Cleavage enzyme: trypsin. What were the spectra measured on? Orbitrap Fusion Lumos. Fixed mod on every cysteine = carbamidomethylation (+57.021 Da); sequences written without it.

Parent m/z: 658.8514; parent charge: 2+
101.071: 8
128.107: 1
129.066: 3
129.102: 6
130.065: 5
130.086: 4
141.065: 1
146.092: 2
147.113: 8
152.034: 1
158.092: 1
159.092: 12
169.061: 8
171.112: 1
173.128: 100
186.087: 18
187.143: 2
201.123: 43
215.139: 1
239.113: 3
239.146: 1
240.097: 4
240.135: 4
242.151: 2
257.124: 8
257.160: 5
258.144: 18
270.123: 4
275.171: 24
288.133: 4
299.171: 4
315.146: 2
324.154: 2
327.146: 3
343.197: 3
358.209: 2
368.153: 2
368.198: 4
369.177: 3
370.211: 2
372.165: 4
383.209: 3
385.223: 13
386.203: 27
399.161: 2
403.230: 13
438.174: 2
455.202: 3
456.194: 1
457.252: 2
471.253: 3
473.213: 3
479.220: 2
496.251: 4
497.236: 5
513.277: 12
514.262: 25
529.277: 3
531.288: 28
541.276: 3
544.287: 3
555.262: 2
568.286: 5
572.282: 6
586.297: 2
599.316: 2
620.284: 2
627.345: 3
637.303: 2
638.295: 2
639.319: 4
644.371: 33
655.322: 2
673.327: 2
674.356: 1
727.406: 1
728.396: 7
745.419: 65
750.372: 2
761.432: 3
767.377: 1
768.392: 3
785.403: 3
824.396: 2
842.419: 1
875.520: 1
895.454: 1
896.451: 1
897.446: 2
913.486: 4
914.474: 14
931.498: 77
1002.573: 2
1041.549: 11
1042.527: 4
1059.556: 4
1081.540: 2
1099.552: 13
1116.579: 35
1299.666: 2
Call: SLGQWTIQQQK
Confidence: very high
Formula: C58H93N17O18; Theoretical neutral mass: 1315.6884 Da; Precursor mass error: -0.2 ppm; Bond coverage: 9 of 10; Observed mass: 1315.688 Da
Labelled peaks:
147.113: y1 +K
275.171: y2 +Q
403.230: y3 +Q
531.288: y4 +Q
644.371: y5 +I
745.419: y6 +T
931.498: y7 +W
1059.556: y8 +Q
1116.579: y9 +G
201.123: b2 +SL
258.144: b3 +G
386.203: b4 +Q
572.282: b5 +W
673.327: b6 +T
914.474: b8 +IQ
1042.527: b9 +Q
129.102: y1-H2O
130.086: y1-NH3
257.160: y2-H2O
513.277: y4-H2O
514.262: y4-NH3
627.345: y5-NH3
727.406: y6-H2O
728.396: y6-NH3
913.486: y7-H2O
457.252: y7-H2O^2
1041.549: y8-H2O
1099.552: y9-NH3
240.135: b3-H2O
369.177: b4-NH3
655.322: b6-H2O
897.446: b8-NH3
173.128: a2
358.209: a4
544.287: a5
158.092: int. GQ-CO
171.112: int. LG
186.087: int. GQ
187.143: int. TI-CO
215.139: int. TI
242.151: int. IQ
257.124: int. QQ
270.123: int. WT-H2O
288.133: int. WT
299.171: int. LGQ
315.146: int. QW
343.197: int. TIQ
370.211: int. IQQ
372.165: int. GQW
471.253: int. TIQQ
473.213: int. GQWT
529.277: int. QWTI
101.071: immonium Q
159.092: immonium W